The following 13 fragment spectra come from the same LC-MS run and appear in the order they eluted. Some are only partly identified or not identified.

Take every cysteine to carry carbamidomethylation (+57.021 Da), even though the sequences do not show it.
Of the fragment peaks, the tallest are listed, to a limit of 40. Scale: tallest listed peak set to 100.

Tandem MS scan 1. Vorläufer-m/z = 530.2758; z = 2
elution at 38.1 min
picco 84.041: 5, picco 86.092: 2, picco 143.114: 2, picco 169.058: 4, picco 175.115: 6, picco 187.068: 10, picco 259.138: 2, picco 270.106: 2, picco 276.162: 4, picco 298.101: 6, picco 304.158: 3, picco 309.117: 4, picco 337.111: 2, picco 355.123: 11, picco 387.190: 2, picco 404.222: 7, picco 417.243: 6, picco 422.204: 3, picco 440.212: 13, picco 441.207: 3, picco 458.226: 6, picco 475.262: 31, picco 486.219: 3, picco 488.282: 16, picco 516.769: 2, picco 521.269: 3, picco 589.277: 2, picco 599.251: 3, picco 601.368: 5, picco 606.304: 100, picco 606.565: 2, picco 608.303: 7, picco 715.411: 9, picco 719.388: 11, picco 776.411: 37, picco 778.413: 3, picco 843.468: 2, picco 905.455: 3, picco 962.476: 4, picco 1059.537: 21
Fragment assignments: y2+ +ER (304.158), y3+ +I (417.243), y4+ +A (488.282), y5+ +L (601.368), y6+ +N (715.411), y7+ +Q (843.468), precursor-H2O++ (521.269), precursor+ (1059.537)
Sequences that fit:
  ESQNLAIER (fairly high)
Mass error: +1.3 ppm; Backbone bonds with an ion: 6 of 8; Protein: Vitamin B12-dependent ribonucleotide reductase (CPM_1941, A0A1N5WV52); Location: 544-552; Protein's organism: Cuniculiplasma divulgatum; Precursor neutral mass: 1058.537 Da; Order not shown by the fragments: E1-S2, E8-R9

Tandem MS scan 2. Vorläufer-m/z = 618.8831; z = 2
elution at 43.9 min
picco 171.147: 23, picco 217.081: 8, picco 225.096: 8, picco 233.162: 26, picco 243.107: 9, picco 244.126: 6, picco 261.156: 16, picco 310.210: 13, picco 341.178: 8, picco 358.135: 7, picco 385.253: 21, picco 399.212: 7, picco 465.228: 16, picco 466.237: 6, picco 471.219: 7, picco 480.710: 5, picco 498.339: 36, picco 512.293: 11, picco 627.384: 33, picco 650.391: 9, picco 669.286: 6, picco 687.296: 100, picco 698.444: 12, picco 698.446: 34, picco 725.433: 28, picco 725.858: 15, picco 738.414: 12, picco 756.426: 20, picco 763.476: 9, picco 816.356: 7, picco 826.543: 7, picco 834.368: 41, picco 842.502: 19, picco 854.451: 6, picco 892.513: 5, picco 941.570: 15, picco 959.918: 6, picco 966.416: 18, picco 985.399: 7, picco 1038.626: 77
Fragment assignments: y6+ (698.444), y7+ +K (826.543), y8+ +D (941.570), y9+ +P (1038.626), b5-H2O++ (261.156), a2+ (171.147), int. PDKPLV (650.391)
Sequences that fit:
  VVPDKPLVIEK (fairly high)
Mass error: +2.2 ppm; Backbone bonds with an ion: 4 of 10; Protein: Elongation factor 1-alpha (tuf, A0A1N5VKZ6); Location: 384-394; Protein's organism: Cuniculiplasma divulgatum; Precursor neutral mass: 1235.752 Da; Order not shown by the fragments: P6-K11

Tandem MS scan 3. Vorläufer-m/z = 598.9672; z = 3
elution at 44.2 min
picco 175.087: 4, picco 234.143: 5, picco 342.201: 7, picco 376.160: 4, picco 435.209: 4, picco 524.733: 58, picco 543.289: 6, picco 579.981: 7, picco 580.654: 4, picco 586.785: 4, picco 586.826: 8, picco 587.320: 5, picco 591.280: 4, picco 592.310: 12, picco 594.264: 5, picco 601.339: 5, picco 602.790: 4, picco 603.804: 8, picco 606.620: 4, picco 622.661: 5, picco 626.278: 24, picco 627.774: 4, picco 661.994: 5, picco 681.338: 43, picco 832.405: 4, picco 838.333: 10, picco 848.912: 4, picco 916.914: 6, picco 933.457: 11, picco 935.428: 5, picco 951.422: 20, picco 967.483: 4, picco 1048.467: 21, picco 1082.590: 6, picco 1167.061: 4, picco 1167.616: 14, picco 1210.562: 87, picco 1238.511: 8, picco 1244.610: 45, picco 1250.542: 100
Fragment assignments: y7+ (832.405), y8+ +T (933.457), b12-H2O+ (1244.610)
Sequences that fit:
  EKGEVYGVTLEGQEEK (low)
Precursor neutral mass: 1793.880 Da

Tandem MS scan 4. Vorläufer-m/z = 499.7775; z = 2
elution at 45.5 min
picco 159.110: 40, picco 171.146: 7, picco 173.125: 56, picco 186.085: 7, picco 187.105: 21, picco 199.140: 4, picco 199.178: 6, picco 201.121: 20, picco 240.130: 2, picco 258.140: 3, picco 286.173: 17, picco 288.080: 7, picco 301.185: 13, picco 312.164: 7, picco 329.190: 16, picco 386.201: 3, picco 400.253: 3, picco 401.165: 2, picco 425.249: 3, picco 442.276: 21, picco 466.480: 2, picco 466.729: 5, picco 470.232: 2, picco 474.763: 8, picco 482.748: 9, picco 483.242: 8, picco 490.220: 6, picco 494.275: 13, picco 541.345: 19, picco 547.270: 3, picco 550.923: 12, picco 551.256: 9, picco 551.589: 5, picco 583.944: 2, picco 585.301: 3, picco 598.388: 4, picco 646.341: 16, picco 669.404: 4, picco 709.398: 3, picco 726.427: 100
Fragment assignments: y3+ +PGK (301.185), y4+ +V (400.253), y6+ +VV (598.388), b3+ +DGD (288.080), b4+ +I (401.165), y2-NH3+ (187.105)
Sequences that fit:
  DGDIVVVPGK (fairly high)
Mass error: -4.0 ppm; Backbone bonds with an ion: 4 of 9; Protein: Large ribosomal subunit protein eL18 (rpl18e, A0A1N5VRV6); Location: 60-69; Protein's organism: Cuniculiplasma divulgatum; Precursor neutral mass: 997.540 Da; Order not shown by the fragments: D1-D3, P8-K10

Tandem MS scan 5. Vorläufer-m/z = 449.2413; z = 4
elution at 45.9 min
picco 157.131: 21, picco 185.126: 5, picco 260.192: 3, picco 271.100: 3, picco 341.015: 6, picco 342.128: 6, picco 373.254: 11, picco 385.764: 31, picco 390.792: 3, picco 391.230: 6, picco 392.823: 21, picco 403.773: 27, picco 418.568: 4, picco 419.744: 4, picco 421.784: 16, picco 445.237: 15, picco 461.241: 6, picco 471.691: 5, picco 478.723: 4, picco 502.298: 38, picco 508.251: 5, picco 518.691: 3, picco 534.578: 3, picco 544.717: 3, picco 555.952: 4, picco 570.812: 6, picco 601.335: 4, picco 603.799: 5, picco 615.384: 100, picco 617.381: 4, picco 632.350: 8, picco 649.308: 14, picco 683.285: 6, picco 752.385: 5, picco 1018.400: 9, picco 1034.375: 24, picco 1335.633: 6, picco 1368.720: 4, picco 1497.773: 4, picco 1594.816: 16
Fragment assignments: y2+ +IK (260.192), y9++ (570.812), y10+++ +L (418.568), y11+ +D (1368.720), y12+ +E (1497.773), y13+ +P (1594.816), y14+++ +A (555.952)
Sequences that fit:
  KAPEDLHRPFVDEIK (fairly high)
Mass error: -6.2 ppm; Backbone bonds with an ion: 7 of 14; Protein: Isoleucine--tRNA ligase (ileS, A0A1N5V1Q6); Location: 482-496; Protein's organism: Cuniculiplasma divulgatum; Precursor neutral mass: 1792.936 Da; Order not shown by the fragments: H7-E13, I14-K15

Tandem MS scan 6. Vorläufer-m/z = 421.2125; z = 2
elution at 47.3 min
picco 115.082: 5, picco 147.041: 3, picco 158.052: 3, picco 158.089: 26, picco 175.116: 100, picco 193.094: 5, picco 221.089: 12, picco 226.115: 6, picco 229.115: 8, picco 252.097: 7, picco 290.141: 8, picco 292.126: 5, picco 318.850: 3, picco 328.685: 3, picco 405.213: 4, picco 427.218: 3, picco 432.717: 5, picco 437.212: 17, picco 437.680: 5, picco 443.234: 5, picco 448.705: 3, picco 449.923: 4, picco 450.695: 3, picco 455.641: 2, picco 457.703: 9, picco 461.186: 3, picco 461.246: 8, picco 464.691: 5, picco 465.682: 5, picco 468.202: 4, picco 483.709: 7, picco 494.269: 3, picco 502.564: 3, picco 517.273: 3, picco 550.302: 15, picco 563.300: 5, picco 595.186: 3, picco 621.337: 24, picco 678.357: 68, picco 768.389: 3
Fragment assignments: y1+ +R (175.116), y2+ +D (290.141), y3+ +F (437.212), y4+ +L (550.302), y5+ +A (621.337), y6+ +G (678.357), b2+ +YG (221.089), b3+ +A (292.126), b4+ +L (405.213), y1-NH3+ (158.089), a2+ (193.094)
Sequences that fit:
  YGALFDR (high)
Mass error: -3.0 ppm; Backbone bonds with an ion: 6 of 6; Precursor neutral mass: 840.410 Da; Order not shown by the fragments: none

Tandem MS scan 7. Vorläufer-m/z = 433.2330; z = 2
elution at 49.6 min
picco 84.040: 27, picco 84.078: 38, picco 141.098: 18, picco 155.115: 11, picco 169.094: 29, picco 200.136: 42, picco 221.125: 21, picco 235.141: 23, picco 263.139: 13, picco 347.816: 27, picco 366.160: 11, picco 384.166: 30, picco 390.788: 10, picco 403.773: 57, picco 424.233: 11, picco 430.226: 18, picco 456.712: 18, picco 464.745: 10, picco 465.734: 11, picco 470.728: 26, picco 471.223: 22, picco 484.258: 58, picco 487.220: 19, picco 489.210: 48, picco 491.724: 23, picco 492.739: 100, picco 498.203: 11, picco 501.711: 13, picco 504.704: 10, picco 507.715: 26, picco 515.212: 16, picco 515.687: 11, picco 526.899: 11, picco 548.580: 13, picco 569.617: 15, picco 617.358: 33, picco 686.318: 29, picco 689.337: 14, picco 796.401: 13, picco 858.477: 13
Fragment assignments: y5+ (617.358), a2+ (221.125), precursor-H2O++ (424.233)
Sequences that fit:
  TFELEVK (low)
Precursor neutral mass: 864.451 Da

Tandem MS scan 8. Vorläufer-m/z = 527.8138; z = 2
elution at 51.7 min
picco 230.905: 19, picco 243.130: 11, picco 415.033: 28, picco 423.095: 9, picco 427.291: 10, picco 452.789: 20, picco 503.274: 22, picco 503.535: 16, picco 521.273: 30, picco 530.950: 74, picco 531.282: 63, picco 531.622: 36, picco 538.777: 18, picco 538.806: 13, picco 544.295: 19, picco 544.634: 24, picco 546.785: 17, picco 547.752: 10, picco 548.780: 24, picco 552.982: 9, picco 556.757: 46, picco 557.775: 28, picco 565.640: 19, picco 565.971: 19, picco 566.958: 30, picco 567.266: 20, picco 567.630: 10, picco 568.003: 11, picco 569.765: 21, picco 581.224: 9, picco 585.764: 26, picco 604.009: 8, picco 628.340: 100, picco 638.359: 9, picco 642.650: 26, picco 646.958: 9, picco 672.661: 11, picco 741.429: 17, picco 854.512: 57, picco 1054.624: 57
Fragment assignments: y4+ (531.282), y5+ +P (628.340), y6+ +I (741.429), y7+ +L (854.512), b4+ (427.291), precursor+ (1054.624)
Sequences that fit:
  TVLIPENIR (high)
Mass error: -4.9 ppm; Backbone bonds with an ion: 4 of 8; Protein: Glycine dehydrogenase subunit 1 (CPM_0410, A0A1N5T261); Location: 153-161; Protein's organism: Cuniculiplasma divulgatum; Precursor neutral mass: 1053.613 Da; Order not shown by the fragments: T1-V2, E6-R9

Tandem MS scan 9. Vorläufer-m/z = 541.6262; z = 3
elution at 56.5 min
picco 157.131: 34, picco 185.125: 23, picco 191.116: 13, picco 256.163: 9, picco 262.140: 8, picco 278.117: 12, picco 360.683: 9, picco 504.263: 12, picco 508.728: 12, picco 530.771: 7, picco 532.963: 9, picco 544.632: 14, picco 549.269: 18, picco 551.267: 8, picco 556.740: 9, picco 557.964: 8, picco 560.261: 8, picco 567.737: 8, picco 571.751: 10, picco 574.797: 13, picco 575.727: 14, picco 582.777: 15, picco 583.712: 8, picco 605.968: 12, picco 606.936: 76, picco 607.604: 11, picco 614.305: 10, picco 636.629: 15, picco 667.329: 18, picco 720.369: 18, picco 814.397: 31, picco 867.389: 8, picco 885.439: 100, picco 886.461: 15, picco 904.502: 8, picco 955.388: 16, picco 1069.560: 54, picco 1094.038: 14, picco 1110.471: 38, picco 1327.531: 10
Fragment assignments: y6+ (720.369), y6++ (360.683), y8+ +LA (904.502), b9-NH3+ (886.461)
Sequences that fit:
  GHIPNSILAPYVEGR (low)
Precursor neutral mass: 1621.857 Da

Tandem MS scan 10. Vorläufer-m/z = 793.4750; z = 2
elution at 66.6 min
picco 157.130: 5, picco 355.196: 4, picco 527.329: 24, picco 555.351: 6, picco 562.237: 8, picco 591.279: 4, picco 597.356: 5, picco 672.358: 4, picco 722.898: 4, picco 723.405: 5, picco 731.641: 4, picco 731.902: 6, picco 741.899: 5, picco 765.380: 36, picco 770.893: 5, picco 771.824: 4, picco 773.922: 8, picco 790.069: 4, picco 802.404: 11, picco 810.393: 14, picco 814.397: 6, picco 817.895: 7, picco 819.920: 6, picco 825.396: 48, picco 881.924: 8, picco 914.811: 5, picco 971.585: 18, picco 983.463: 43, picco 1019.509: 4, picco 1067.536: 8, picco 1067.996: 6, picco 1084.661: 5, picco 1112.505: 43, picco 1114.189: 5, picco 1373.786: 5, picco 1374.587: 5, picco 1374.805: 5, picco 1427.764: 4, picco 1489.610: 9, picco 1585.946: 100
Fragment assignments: y9+ (971.585), y10+ +L (1084.661), y13+ +TTS (1373.786), b6-H2O+ (597.356), precursor+ (1585.946)
Sequences that fit:
  VITTSLPVLISVSEK (low)
Precursor neutral mass: 1584.935 Da

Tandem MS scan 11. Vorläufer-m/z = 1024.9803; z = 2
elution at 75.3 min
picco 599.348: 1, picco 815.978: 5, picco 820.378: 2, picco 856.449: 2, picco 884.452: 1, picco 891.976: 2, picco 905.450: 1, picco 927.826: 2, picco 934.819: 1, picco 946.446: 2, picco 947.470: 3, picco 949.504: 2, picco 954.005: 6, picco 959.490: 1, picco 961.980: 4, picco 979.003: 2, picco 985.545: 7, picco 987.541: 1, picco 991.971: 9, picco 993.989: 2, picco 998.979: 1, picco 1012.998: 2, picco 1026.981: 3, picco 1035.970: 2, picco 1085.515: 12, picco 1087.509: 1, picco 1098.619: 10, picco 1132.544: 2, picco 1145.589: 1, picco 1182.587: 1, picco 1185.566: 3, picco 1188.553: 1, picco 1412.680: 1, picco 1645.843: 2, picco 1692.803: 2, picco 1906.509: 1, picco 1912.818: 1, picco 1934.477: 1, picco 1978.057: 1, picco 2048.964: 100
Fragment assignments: y8+ (946.446), y9+ +W (1132.544), b9-H2O+ (1085.515), precursor+ (2048.964)
Sequences that fit:
  DLEPDFSLWDNATEQLR (low)
Precursor neutral mass: 2047.946 Da

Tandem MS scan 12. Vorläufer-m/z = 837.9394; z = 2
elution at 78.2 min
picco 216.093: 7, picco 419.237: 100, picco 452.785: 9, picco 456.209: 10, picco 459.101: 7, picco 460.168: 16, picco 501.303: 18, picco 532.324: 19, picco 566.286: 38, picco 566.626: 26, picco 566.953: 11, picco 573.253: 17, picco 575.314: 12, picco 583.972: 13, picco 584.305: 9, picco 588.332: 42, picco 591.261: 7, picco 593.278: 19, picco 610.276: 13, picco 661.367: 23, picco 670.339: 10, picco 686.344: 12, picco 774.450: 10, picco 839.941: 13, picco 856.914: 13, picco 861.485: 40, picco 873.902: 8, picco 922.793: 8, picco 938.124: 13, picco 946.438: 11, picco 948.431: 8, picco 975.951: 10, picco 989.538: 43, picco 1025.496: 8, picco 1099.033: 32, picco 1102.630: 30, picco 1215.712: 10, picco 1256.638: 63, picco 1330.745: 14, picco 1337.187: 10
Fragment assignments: y3+ +PFR (419.237), y4+ +I (532.324), y5+ +E (661.367), y6+ +L (774.450), y7+ +S (861.485), y8+ +Q (989.538), y9+ +L (1102.630), y10+ +L (1215.712), y11+ +D (1330.745), b4+ (460.168), b5+ +L (573.253), b6+ +L (686.344), b11+ (1256.638)
Sequences that fit:
  NTEDLLQSLEIPFR (high)
Mass error: +1.1 ppm; Backbone bonds with an ion: 9 of 13; Protein: Serine--tRNA ligase (serS, A0A1N5SXE7); Location: 323-336; Protein's organism: Cuniculiplasma divulgatum; Precursor neutral mass: 1673.864 Da; Order not shown by the fragments: N1-E3, P12-R14

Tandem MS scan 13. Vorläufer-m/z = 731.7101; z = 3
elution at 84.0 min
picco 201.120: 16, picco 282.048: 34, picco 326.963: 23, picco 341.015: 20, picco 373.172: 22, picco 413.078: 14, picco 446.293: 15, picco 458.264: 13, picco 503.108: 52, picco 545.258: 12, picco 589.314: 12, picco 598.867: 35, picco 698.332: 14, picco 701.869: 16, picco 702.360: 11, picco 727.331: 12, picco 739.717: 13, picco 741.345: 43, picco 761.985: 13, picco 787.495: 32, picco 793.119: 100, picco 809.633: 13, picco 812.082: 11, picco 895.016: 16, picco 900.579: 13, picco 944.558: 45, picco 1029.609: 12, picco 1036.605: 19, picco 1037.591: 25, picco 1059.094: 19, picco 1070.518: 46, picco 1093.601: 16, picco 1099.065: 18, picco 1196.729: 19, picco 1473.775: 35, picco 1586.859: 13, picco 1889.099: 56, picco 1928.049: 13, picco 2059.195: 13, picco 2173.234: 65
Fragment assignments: y5+ (545.258), y9+ (1070.518), y2-NH3+ (201.120)
Sequences that fit:
  DPAIFALANPLPEIWPDDAK (low)
Precursor neutral mass: 2192.108 Da

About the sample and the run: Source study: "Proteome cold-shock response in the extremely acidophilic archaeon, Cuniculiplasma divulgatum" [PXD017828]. The biological source of the sample is Cuniculiplasma divulgatum. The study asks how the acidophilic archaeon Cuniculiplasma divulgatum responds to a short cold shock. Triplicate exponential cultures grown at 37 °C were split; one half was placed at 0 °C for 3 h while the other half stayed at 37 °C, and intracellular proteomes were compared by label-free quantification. Cells bead-beaten in ammonium bicarbonate with protease inhibitors; RapiGest denaturation, DTT/iodoacetamide, overnight trypsin digestion; glycophosphorylase B standard spiked; nanoACQUITY UPLC with SYNAPT G2-Si label-free quantification. Sample details: strain: S5 (JCM 30642T); material: cells; medium: modified DSMZ medium 88. The proteins had been digested by trypsin.